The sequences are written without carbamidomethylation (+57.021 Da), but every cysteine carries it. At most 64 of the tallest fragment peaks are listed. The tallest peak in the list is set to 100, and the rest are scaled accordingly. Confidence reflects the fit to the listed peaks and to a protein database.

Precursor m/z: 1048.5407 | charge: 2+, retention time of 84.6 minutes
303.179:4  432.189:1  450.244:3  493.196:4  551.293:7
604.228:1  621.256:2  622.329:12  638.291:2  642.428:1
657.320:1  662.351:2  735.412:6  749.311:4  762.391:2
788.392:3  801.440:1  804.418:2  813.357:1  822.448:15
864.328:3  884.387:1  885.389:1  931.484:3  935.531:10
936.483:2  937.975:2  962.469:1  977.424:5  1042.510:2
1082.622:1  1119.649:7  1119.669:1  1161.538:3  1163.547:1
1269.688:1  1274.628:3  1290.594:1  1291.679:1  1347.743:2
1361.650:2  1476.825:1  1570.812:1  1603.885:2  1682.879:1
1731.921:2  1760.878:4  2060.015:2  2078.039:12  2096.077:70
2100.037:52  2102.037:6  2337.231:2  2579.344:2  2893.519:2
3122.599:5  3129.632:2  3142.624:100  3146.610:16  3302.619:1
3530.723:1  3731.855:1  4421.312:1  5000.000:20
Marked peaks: 303.18 -> y2 | 450.24 -> y3 | 493.20 -> b4 | 551.29 -> y4 | 604.23 -> b5-NH3 | 621.26 -> b5 | 622.33 -> y5 | 735.41 -> y6 | 749.31 -> b6 | 822.45 -> y7 | 864.33 -> b7 | 931.48 -> y16^2 | 935.53 -> y8 | 977.42 -> b8 | 1119.65 -> y10 | 1161.54 -> b10 | 1274.63 -> b11 | 1347.74 -> y12 | 1361.65 -> b12 | 1603.89 -> y14
Candidate: YAEEQQDLALLSIATFQR - 0.99
PTMs: none
Elemental formula: C93H146N24O31
Monoisotopic mass: 2095.0586 Da
Cleavages seen: 13 of 17
Measured neutral mass: 2095.067 Da

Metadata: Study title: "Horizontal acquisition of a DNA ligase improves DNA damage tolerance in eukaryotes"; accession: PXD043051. The sample was sourced from Adineta vaga. Sample conditions: material: whole animal soluble protein extract. The enzyme used for digestion was trypsin. MS used: timsTOF Pro.